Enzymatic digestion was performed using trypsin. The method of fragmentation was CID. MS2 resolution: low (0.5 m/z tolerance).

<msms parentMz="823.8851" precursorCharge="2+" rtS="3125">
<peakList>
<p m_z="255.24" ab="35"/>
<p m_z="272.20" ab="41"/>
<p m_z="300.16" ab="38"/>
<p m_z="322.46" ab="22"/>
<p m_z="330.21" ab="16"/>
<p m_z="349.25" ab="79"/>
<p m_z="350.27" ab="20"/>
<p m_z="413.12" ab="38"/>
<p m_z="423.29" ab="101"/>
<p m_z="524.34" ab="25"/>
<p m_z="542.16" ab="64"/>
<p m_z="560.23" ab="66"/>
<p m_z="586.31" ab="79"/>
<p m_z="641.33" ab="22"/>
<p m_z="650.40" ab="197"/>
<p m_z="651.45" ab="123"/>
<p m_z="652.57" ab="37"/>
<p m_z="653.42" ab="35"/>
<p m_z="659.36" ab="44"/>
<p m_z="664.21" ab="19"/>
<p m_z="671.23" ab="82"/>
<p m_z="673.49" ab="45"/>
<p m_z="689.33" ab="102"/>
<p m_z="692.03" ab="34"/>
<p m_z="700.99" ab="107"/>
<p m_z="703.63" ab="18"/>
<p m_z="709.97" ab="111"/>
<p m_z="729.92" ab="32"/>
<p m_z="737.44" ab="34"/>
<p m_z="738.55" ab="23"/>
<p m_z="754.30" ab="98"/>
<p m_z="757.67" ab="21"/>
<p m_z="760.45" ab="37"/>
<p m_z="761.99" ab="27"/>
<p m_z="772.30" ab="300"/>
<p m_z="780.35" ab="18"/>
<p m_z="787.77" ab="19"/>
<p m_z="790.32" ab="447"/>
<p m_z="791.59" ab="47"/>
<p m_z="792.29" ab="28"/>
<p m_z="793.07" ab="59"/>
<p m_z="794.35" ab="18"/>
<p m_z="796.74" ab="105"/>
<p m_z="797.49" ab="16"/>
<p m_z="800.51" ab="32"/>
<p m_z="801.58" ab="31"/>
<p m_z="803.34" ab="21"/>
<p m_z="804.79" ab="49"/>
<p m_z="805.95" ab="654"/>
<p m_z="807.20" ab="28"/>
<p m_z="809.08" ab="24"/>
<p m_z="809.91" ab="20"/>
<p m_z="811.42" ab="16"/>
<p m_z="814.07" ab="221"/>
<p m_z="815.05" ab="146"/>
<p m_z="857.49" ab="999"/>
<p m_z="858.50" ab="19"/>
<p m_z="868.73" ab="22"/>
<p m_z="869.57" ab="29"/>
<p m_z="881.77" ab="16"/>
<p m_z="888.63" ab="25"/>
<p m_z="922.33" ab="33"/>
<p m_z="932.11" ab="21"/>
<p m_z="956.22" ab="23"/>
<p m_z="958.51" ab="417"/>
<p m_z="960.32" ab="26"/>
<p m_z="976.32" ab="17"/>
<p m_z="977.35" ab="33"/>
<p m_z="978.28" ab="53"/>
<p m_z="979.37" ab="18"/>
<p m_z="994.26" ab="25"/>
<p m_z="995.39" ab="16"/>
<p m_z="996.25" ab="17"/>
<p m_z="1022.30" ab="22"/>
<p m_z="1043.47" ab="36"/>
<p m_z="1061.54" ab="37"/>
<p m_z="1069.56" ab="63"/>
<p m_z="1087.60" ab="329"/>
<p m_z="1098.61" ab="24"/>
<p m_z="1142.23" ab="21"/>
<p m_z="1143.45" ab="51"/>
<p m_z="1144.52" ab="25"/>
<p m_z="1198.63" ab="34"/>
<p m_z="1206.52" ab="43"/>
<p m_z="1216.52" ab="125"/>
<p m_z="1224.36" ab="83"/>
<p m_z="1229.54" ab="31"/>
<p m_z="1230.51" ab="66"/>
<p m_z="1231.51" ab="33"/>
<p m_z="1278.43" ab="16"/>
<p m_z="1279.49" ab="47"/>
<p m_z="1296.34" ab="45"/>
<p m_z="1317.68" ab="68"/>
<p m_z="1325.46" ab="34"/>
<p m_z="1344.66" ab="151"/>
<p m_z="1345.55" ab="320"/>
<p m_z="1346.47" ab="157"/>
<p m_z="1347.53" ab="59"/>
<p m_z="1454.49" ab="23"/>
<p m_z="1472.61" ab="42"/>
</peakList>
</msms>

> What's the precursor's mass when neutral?
The expression (m/z − 1.00728) × 2 evaluates to 1645.756 Da.

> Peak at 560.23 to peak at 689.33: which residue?
It works out to 129.10, which fits glutamate (E) (residue mass 129.04).

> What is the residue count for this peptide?
It contains 14 residues.

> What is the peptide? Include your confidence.
DLTTEETPSSYTFR
Confidence in the match: 99%

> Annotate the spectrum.
b3 (330.21), y3 (423.29), b5 (560.23), y4 (586.31), y11-H2O++ (650.40), y11++ (659.36), b6-H2O (671.23), y5 (673.49), b6 (689.33), y12-H2O++ (700.99), y12++ (709.97), y6 (760.45), b7-H2O (772.30), b7 (790.32), y7 (857.49), y7 M+1 (858.50), y8 (958.51), b10-H2O (1043.47), b10 (1061.54), y9-H2O (1069.56), y9 (1087.60), y10-H2O (1198.63), b11-H2O (1206.52), y10 (1216.52), y11 (1317.68), b13 (1472.61)

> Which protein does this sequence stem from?
Cadherin domain-containing protein (A0A8W8I4S0), residues 714 to 727.

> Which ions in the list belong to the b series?
b3, b5, b6, b7, b10 and b13.

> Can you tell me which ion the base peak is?
m/z 857.49 is assigned as y7, that is, the last 7 residues (PSSYTFR), charge 1+.